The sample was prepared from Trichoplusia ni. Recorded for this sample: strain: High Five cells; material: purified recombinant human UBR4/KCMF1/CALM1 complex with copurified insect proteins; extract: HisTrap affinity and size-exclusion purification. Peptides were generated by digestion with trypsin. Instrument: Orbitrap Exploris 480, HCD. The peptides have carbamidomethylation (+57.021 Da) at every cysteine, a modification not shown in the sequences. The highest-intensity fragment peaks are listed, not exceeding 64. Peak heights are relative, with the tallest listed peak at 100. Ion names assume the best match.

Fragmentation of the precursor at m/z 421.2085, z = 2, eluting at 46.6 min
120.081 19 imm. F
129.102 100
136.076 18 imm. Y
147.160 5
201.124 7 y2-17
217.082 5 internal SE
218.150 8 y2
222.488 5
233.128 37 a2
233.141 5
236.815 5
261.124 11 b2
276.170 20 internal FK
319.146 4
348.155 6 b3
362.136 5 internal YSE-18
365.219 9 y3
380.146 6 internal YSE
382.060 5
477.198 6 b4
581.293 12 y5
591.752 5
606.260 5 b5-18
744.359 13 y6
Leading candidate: PYSEFKA
Posterior probability: 0.98
Alternative assignments: none
Modified residues: none | Monoisotopic mass: 840.4018 Da | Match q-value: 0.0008 | Source protein: Small ribosomal subunit protein uS5 (LOC113507345, A0A7E5WYR8) | Residues: 255-261 | Species: Trichoplusia ni | Order not fixed by the main ion series: K6-A7